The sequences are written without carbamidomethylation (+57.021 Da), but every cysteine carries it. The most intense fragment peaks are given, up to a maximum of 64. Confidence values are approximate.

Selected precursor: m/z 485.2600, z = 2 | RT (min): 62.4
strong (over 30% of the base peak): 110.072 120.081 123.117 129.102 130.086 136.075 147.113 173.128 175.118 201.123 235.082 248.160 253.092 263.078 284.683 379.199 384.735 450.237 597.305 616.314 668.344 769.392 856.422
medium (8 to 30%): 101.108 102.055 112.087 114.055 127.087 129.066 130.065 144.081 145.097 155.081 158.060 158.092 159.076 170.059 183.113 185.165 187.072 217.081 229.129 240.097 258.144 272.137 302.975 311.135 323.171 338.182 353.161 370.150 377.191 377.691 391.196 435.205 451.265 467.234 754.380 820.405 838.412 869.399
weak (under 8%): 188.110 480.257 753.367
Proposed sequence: ISTAFAMTK
Probability: 90%
Chemical formula: C43H72N10O13S
Precursor error: +5.5 ppm
Bond coverage: 8 of 8
Source protein: Antithrombin-III (SERPINC1, P01008)
Organism: Homo sapiens
Residues whose order the peaks leave open: none
Peak labels: 101.11: Imm-K | 120.08: Imm-F | 129.10: y1-H2O | 130.09: y1-NH3 | 147.11: y1 | 173.13: a2 | 183.11: b2-H2O | 201.12: b2 | 248.16: y2 | 379.20: y3 | 391.20: int. TAFA | 450.24: y4 | 597.31: y5 | 668.34: y6 | 769.39: y7 | 838.41: y8-H2O | 856.42: y8

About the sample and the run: The sample was obtained from Homo sapiens. Development of a rapid single-run LC-MS workflow (plasma proteome profiling) to quantify hundreds of plasma proteomes, including from finger-prick blood, with 20 min gradients. Runs include reproducibility replicates, repeated sampling of individuals over days and times of day, serum from individuals over time, dilution and contamination tests, and pre-fractionated plasma for a deep reference proteome. The sample: extract: depleted plasma, basic reversed-phase peptide fraction; fraction: 3. Spectra were acquired by HCD fragmentation.